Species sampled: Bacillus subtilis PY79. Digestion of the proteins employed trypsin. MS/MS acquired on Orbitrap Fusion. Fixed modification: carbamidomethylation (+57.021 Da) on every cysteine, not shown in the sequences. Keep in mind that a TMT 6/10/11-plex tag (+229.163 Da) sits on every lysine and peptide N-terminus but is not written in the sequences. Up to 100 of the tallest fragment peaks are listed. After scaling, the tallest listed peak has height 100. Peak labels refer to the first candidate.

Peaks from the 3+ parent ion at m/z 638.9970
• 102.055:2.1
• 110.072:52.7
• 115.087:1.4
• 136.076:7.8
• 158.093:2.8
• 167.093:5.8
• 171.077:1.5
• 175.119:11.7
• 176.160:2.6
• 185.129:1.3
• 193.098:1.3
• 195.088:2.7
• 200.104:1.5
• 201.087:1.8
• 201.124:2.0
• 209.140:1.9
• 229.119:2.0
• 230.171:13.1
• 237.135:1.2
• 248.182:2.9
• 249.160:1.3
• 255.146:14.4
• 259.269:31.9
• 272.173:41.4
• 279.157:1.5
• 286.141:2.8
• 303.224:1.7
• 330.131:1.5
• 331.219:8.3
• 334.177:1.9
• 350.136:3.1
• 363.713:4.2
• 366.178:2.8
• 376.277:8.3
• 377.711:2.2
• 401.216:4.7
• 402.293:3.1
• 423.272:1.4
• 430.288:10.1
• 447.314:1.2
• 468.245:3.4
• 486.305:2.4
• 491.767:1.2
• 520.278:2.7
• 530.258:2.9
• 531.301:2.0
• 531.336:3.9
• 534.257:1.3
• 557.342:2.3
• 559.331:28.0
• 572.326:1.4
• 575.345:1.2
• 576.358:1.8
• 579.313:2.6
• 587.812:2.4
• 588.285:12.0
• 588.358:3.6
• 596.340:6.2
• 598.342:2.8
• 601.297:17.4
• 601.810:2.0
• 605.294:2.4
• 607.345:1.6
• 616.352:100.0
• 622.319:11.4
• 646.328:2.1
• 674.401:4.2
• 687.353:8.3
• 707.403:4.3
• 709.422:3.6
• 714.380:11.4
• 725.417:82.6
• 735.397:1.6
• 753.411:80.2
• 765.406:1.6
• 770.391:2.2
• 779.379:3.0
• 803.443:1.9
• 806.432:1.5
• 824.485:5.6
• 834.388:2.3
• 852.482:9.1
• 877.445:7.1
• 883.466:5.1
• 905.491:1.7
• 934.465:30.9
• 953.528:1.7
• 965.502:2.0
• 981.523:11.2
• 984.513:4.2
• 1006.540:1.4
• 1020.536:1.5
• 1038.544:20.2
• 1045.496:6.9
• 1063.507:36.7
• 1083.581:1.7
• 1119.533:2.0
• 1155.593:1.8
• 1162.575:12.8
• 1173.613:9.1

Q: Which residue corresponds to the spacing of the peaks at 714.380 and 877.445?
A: The difference is 163.065, which corresponds to tyrosine (Y), residue mass 163.063.

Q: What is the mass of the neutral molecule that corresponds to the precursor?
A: M = (m/z − 1.00728) × 3 = 1913.969 Da.

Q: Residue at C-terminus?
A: R, that is, arginine.

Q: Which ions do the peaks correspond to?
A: 102.06 Imm-E, 110.07 Imm-H, 136.08 Imm-Y, 158.09 y1-NH3, 167.09 internal-GH-CO, 175.12 y1, 185.13 internal-IA, 195.09 internal-GH, 201.09 internal-AE, 201.12 internal-VE-CO, 209.14 internal-HV-CO, 229.12 internal-VE, 230.17 tag ion, 237.14 internal-HV, 255.15 y2-NH3, 272.17 y2, 286.14 internal-VEG, 303.22 a1, 330.13 internal-AEE, 331.22 b1, 334.18 internal-GYI, 350.14 internal-EGY, 366.18 internal-HVE, 401.22 y3, 402.29 a2, 430.29 b2, 530.26 y4, 531.34 a3, 559.33 b3, 588.36 a4, 598.34 b4-H2O, 601.30 y5, 616.35 b4, 714.38 y6, 725.42 a5, 735.40 b5-H2O, 753.41 b5, 824.49 a6, 852.48 b6, 877.45 y7, 934.47 y8, 953.53 a7, 981.52 b7, 1020.54 b8-H2O, 1038.54 b8, 1045.50 y9-H2O, 1063.51 y9, 1162.58 y10

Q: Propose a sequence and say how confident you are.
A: TVEGHVEGYIAEEPR (firm)

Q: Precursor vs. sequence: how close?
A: The m/z calculates to 638.9968, so the error is +0.3 ppm.

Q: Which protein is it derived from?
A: dITP/XTP pyrophosphatase (ysnA, P94558), residues 137 to 151.